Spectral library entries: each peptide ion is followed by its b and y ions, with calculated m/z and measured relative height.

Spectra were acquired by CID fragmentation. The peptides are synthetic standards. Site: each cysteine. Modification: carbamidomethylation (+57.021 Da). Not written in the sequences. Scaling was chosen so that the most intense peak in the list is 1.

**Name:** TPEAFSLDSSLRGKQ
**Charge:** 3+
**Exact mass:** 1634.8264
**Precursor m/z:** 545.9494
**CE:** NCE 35
|| m/z || Height || annotation ||
|| 199.108 || 0.14 || b2 ||
|| 301.193 || 0.05 || y5^2 ||
|| 328.150 || 0.08 || b3 ||
|| 344.709 || 0.05 || y6^2 ||
|| 388.225 || 0.43 || y7^2 ||
|| 399.187 || 0.16 || b4 ||
|| 445.738 || 0.24 || y8^2 ||
|| 488.294 || 0.35 || y4 ||
|| 502.280 || 0.24 || y9^2 ||
|| 601.378 || 0.11 || y5 ||
|| 619.330 || 0.84 || y11^2 ||
|| 633.288 || 0.05 || b6 ||
|| 652.828 || 0.08 || b12^2 ||
|| 654.849 || 0.76 || y12^2 ||
|| 688.410 || 0.08 || y6 ||
|| 719.370 || 1.00 || y13^2 ||
|| 745.386 || 0.03 || b14^2 ||
|| 746.372 || 0.03 || b7 ||
|| 767.897 || 0.19 || y14^2 ||
|| 775.442 || 0.11 || y7 ||
|| 861.399 || 0.08 || b8 ||
|| 890.469 || 0.08 || y8 ||

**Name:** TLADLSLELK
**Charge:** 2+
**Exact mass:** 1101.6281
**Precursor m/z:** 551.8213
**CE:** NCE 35
|| m/z || Height || annotation ||
|| 215.139 || 0.18 || b2 ||
|| 260.197 || 0.03 || y2 ||
|| 286.176 || 0.04 || b3 ||
|| 389.239 || 0.03 || y3 ||
|| 401.203 || 0.04 || b4 ||
|| 444.755 || 0.01 || y8^2 ||
|| 501.298 || 0.02 || y9^2 ||
|| 502.324 || 0.04 || y4 ||
|| 514.287 || 0.05 || b5 ||
|| 589.356 || 0.14 || y5 ||
|| 601.319 || 0.02 || b6 ||
|| 702.440 || 0.08 || y6 ||
|| 714.403 || 0.01 || b7 ||
|| 817.467 || 0.17 || y7 ||
|| 843.446 || 0.03 || b8 ||
|| 888.504 || 1.00 || y8 ||
|| 956.530 || 0.02 || b9 ||

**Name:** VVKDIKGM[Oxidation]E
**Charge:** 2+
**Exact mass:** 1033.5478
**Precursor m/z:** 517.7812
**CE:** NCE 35
|| m/z || Height || annotation ||
|| 199.144 || 0.06 || b2 ||
|| 295.096 || 0.01 || y2 ||
|| 327.239 || 0.02 || b3 ||
|| 352.117 || 0.04 || y3 ||
|| 354.665 || 0.01 || y6^2 ||
|| 370.737 || 0.02 || b7^2 ||
|| 418.713 || 1.00 || y7^2 ||
|| 442.266 || 0.13 || b4 ||
|| 444.255 || 0.07 || b8^2 ||
|| 468.247 || 0.21 || y8^2 ||
|| 480.212 || 0.07 || y4 ||
|| 555.350 || 0.09 || b5 ||
|| 593.296 || 0.17 || y5 ||
|| 683.445 || 0.07 || b6 ||
|| 708.323 || 0.39 || y6 ||
|| 740.466 || 0.02 || b7 ||
|| 836.418 || 0.43 || y7 ||
|| 887.502 || 0.01 || b8 ||
|| 935.487 || 0.02 || y8 ||